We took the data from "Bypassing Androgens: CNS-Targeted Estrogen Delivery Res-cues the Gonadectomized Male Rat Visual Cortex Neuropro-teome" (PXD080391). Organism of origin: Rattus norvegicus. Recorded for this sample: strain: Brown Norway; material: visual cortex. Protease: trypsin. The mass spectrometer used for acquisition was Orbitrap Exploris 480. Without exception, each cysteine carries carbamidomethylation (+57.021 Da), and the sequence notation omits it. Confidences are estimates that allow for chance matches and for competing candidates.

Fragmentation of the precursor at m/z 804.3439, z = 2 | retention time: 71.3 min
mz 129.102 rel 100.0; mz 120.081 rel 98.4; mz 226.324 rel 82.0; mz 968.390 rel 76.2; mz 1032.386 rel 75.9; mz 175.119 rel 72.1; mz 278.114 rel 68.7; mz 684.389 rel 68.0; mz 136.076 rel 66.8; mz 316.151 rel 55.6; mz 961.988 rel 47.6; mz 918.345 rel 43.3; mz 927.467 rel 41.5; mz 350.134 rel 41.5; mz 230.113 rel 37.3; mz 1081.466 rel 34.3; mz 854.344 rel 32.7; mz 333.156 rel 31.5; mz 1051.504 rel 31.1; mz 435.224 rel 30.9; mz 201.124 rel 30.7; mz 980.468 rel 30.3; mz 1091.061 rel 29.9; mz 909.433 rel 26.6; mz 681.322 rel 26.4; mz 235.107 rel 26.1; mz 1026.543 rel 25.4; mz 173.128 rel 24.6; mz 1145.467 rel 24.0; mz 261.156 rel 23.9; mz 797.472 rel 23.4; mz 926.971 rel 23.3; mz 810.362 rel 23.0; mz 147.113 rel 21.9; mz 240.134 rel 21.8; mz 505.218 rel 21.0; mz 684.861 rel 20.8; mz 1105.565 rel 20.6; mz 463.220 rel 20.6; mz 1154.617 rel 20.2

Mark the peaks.
  175.119 y1 +R
  918.345 y7
  1032.386 y8 +N
  1145.467 y9 +L
  201.124 b2 +IS
  316.151 b3 +D
  463.220 b4 +F
  505.218 y4-CH4SO
  854.344 y7-CH4SO
  968.390 y8-CH4SO
  173.128 a2
  435.224 a4
  350.134 internal SDF
  120.081 imm. F

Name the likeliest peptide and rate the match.
ISDFLNSFDM(ox)SCR
Reliability: 99%
Alternative assignments: none close
Likely interfering peptide: YGGMFAAVEGAYENK (2+, m/z 803.86): y1 147.113, y2 261.156, b3 278.114, y6 681.322, y7 810.362, y8 909.433, y9 980.468, y10 1051.504